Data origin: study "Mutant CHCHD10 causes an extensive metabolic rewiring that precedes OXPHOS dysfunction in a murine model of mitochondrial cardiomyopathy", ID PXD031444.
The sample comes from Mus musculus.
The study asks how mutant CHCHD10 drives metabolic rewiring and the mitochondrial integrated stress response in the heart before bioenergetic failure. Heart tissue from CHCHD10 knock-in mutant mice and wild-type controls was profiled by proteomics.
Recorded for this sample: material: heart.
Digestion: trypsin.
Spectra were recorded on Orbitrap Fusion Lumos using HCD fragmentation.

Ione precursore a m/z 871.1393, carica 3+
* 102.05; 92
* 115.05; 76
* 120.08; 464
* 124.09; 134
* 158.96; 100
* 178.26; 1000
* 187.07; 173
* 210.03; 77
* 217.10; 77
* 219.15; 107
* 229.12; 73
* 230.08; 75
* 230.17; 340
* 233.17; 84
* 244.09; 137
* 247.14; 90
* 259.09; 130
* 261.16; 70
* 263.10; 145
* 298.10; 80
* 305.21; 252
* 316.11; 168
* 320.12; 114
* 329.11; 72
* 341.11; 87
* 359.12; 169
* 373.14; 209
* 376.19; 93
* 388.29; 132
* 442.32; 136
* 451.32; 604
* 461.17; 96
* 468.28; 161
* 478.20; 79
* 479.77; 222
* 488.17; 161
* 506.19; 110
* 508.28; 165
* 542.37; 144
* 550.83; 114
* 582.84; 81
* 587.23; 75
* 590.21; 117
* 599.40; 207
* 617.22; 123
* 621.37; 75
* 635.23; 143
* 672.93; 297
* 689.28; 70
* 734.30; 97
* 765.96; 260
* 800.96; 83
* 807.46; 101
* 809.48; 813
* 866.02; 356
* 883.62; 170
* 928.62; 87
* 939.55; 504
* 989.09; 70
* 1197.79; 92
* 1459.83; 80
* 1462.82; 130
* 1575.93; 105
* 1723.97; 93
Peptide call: FDGGEEVFLSGEFNSLK(tmtpro)K(tmtpro) [99%]
Chemical formula: C107[13C]14H185N23[15N]4O36
Bonds covered: 13 of 17
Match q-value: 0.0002
Source protein: 2,4-dienoyl-CoA reductase [(3E)-enoyl-CoA-producing], mitochondrial (Decr1, Q9CQ62)
Protein's organism: Mus musculus
Fragment annotation: y(1) +K(tmtpro) at 451.32 | y(2) +K(tmtpro) at 883.62 | y(2)++ at 442.32 | y(4)++ +SL at 542.37 | y(5) +N at 1197.79 | y(5)++ at 599.40 | y(6)++ +F at 672.93 | y(8)++ +GE at 765.96 | y(9)++ +S at 809.48 | y(10)++ +L at 866.02 | y(11)++ +F at 939.55 | y(12)++ +V at 989.09 | b(2) +FD at 263.10 | b(3) +G at 320.12 | b(5) +GE at 506.19 | b(6) +E at 635.23 | b(7) +V at 734.30 | y(9)-NH3++ at 800.96 | b(6)-H2O at 617.22 | a(5) at 478.20 | GG internal at 115.05 | GE internal at 187.07 | VF-CO internal at 219.15 | EV internal at 229.12 | DGG internal at 230.08 | FL-CO internal at 233.17 | GGE internal at 244.09 | VF internal at 247.14 | EE internal at 259.09 | FL internal at 261.16 | GEE-H2O internal at 298.10 | GEE internal at 316.11 | DGGE internal at 359.12 | GGEE internal at 373.14 | EVF internal at 376.19 | immonium E at 102.05 | immonium F at 120.08 | tag ion at 305.21